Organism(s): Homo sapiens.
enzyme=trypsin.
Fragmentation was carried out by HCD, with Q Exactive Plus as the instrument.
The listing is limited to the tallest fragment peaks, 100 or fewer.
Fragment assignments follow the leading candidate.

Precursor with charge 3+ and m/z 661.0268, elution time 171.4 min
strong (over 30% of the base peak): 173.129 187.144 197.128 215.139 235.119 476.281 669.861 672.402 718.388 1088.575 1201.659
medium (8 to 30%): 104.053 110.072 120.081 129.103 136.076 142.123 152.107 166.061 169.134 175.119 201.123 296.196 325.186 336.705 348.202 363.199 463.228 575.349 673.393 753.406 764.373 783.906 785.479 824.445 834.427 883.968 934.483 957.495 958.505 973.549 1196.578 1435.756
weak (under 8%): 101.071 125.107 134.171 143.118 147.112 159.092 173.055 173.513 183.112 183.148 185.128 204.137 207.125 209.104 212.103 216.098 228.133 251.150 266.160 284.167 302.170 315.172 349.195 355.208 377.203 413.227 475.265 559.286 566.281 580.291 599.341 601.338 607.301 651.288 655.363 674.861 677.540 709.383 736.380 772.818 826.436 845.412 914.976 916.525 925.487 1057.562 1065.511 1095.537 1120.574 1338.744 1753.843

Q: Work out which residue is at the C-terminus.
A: Arginine, R.

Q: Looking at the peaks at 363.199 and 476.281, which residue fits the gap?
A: The distance between the peaks is 113.082, which fits the residue mass of leucine or isoleucine (L/I), 113.084.

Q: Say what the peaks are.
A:
m/z 175.12: y1
m/z 363.20: y3
m/z 476.28: y4
m/z 575.35: y5
m/z 672.40: y6
m/z 336.71: y6^2+
m/z 785.48: y7
m/z 916.53: y8
m/z 973.55: y9
m/z 1088.58: y10
m/z 1201.66: y11
m/z 601.34: y11^2+
m/z 669.86: y12^2+
m/z 718.39: y13^2+
m/z 783.91: y14^2+
m/z 834.43: y15^2+
m/z 883.97: y16^2+
m/z 934.48: y17^2+
m/z 215.14: b2
m/z 1196.58: b11
m/z 709.38: y13-18^2+
m/z 925.49: y17-18^2+
m/z 197.13: b2-18
m/z 296.20: b3-18
m/z 187.14: a2
m/z 173.06: int. DG
m/z 173.13: int. TV-28
m/z 183.11: int. TV-18
m/z 201.12: int. TV
m/z 207.13: int. PH-28
m/z 235.12: int. PH
m/z 251.15: int. HI
m/z 302.17: int. TVT
m/z 348.20: int. PHI
m/z 463.23: int. PHID
m/z 651.29: int. PHIDGM
m/z 104.05: Imm-M
m/z 110.07: Imm-H

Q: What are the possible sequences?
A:
  LTVTMPHIDGMLPVISTR 99%

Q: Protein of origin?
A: FRAS1-related extracellular matrix protein 2 (FREM2, Q5SZK8), residues 2542 to 2559.

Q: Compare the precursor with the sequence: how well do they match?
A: Calc. m/z 661.0252, error +2.5 ppm.

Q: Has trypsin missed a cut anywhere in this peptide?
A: No missed cleavages.

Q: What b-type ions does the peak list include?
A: b2 and b11.